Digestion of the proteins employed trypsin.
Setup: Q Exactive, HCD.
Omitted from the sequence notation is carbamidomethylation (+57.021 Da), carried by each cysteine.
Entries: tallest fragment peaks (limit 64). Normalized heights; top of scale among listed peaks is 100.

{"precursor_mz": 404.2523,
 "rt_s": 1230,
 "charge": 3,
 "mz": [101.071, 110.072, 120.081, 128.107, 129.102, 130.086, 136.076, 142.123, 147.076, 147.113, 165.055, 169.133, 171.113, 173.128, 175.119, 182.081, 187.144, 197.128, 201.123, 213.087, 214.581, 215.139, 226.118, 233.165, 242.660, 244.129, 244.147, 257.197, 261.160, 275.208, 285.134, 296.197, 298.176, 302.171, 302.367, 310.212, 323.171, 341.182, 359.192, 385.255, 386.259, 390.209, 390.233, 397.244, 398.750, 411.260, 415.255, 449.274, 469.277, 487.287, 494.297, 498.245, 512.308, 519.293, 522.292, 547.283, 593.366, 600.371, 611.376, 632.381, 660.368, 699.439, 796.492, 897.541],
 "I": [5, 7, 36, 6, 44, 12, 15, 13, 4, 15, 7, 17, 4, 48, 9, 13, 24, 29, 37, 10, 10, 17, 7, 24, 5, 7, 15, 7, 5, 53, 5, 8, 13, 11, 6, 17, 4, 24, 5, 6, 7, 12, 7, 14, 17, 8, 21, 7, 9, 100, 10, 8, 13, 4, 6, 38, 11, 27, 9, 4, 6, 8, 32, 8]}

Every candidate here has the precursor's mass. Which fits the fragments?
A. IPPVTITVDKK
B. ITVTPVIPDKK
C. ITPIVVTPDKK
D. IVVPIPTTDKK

B
Count the b and y ions that match: 3 for A, 15 for B, 6 for C and 3 for D.

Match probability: 99%
Peak identities: 487.287 -> y4; 275.208 -> y2; 173.128 -> internal-TV-CO; 129.102 -> y1-H2O; 201.123 -> internal-TV; 796.492 -> y7; 197.128 -> b2-H2O; 600.371 -> y5; 187.144 -> a2; 341.182 -> internal-PDK; 415.255 -> b4; 398.750 -> y7 2+; 310.212 -> internal-PVI; 215.139 -> b2; 147.113 -> y1; 244.147 -> y4 2+; 397.244 -> b4-H2O; 512.308 -> b5; 298.176 -> internal-VTP; 130.086 -> y1-NH3; 302.171 -> internal-TVT; 593.366 -> b6-H2O; 213.087 -> internal-PD; 494.297 -> b5-H2O; 469.277 -> y4-H2O; 611.376 -> b6; 296.197 -> b3-H2O; 699.439 -> y6; 897.541 -> y8; 411.260 -> internal-TPVI; 257.197 -> y2-H2O; 449.274 -> y8 2+; 244.129 -> internal-DK; 390.233 -> y3; 522.292 -> internal-PVIPD